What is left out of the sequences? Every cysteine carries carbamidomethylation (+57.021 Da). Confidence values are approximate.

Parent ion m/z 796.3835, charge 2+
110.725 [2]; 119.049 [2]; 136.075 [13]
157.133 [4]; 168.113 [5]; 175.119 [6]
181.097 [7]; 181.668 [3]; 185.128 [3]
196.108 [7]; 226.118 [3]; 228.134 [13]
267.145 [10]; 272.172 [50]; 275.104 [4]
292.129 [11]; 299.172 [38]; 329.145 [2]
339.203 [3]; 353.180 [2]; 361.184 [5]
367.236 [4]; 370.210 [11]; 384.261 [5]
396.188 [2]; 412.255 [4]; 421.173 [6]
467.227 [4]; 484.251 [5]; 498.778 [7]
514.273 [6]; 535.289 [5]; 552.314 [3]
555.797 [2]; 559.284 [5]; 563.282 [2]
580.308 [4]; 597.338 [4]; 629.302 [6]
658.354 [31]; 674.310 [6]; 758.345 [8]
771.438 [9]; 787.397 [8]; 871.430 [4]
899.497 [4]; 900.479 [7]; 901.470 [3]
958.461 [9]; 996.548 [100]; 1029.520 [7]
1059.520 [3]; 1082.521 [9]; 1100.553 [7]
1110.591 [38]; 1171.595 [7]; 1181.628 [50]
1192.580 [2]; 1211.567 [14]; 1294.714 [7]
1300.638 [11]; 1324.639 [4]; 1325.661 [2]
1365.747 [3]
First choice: YQEAAELLDATDPR
Assignment confidence: 99%
Not ruled out: none
PTMs: none | Elemental formula: C68H106N18O26 | Precursor mass error: -0.1 ppm | Intensity explained: 24% | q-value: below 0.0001 | Protein's organism: Mycobacterium tuberculosis | Order not fixed by the main ion series: Y1-Q2, A10-D12
Marked peaks:
110.725 [2] n/a; 119.049 [2] n/a; 136.075 [13] imm(Y)
157.133 [4] n/a; 168.113 [5] n/a; 175.119 [6] y1
181.097 [7] n/a; 181.668 [3] n/a; 185.128 [3] n/a
196.108 [7] n/a; 226.118 [3] n/a; 228.134 [13] n/a
267.145 [10] n/a; 272.172 [50] y2; 275.104 [4] b2-NH3
292.129 [11] b2; 299.172 [38] n/a; 329.145 [2] int(QEA)
339.203 [3] n/a; 353.180 [2] n/a; 361.184 [5] n/a
367.236 [4] n/a; 370.210 [11] n/a; 384.261 [5] n/a
396.188 [2] n/a; 412.255 [4] n/a; 421.173 [6] b3
467.227 [4] n/a; 484.251 [5] n/a; 498.778 [7] n/a
514.273 [6] n/a; 535.289 [5] n/a; 552.314 [3] n/a
555.797 [2] n/a; 559.284 [5] y5; 563.282 [2] n/a
580.308 [4] n/a; 597.338 [4] n/a; 629.302 [6] n/a
658.354 [31] n/a; 674.310 [6] y6; 758.345 [8] n/a
771.438 [9] n/a; 787.397 [8] y7; 871.430 [4] n/a
899.497 [4] n/a; 900.479 [7] y8; 901.470 [3] n/a
958.461 [9] n/a; 996.548 [100] n/a; 1029.520 [7] y9
1059.520 [3] n/a; 1082.521 [9] n/a; 1100.553 [7] y10
1110.591 [38] n/a; 1171.595 [7] y11; 1181.628 [50] n/a
1192.580 [2] n/a; 1211.567 [14] n/a; 1294.714 [7] n/a
1300.638 [11] y12; 1324.639 [4] n/a; 1325.661 [2] n/a
1365.747 [3] n/a
Likely interfering peptide: INAIANPQLPTVGER [z=2] - b2 228.134, b3 299.172, y3 361.184, b4 412.255, b6 597.338, y6 658.354, y7 771.438, y8 899.497, y9 996.548, y10 1110.591, y11 1181.628, y12 1294.714, y13 1365.747

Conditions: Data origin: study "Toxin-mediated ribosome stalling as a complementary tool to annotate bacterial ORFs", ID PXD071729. Taxonomy: Mycobacterium tuberculosis H37Rv. Cleavage enzyme: trypsin. Acquired on Orbitrap Eclipse.